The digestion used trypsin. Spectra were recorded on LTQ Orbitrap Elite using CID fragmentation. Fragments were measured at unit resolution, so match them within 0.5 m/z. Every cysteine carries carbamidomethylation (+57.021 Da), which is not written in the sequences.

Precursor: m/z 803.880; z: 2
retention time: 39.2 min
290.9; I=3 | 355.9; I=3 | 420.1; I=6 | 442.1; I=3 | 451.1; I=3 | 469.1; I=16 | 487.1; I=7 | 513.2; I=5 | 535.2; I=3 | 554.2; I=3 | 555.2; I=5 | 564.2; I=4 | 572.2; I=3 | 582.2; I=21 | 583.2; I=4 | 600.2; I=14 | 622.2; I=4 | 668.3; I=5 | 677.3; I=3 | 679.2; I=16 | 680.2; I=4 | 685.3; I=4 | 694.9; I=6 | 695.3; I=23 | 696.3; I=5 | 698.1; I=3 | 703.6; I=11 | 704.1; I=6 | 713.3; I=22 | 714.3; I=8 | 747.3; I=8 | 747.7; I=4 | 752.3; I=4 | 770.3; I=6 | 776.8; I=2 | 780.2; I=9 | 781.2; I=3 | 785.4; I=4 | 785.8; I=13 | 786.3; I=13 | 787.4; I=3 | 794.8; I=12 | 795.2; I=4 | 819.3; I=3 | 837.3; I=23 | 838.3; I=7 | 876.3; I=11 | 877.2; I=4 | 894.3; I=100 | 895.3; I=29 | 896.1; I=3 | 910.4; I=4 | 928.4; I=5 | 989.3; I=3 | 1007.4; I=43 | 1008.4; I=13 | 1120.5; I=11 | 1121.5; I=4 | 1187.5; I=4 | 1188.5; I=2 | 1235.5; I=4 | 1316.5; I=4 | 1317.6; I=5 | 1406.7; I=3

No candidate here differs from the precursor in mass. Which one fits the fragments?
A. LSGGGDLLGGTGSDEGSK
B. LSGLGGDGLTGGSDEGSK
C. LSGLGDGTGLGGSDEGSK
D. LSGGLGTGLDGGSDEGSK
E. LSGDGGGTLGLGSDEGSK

A; LSGGGDLLGGTGSDEGSK.

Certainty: 0.99
Annotated peaks: y3 (290.9) | y4 (420.1) | b6-H2O (469.1) | b6 (487.1) | y5 (535.2) | a7 (572.2) | b7-H2O (582.2) | b7 (600.2) | y6 (622.2) | y7 (679.2) | y7 isotope (680.2) | a8 (685.3) | b8-H2O (695.3) | b8-H2O isotope (696.3) | y16^2 (703.6) | b8 (713.3) | b8 isotope (714.3) | y17^2 (747.3) | b9-H2O (752.3) | b9 (770.3) | y8 (780.2) | y8 isotope (781.2) | precursor-H2O^2 (794.8) | y9-H2O (819.3) | y9 (837.3) | y9 isotope (838.3) | y10-H2O (876.3) | y10 (894.3) | y10 isotope (895.3) | b11-H2O (910.4) | b11 (928.4) | y11-H2O (989.3) | y11 (1007.4) | y11 isotope (1008.4) | y12 (1120.5) | y12 isotope (1121.5) | b14 (1187.5) | b14 isotope (1188.5) | y13 (1235.5) | b15 (1316.5)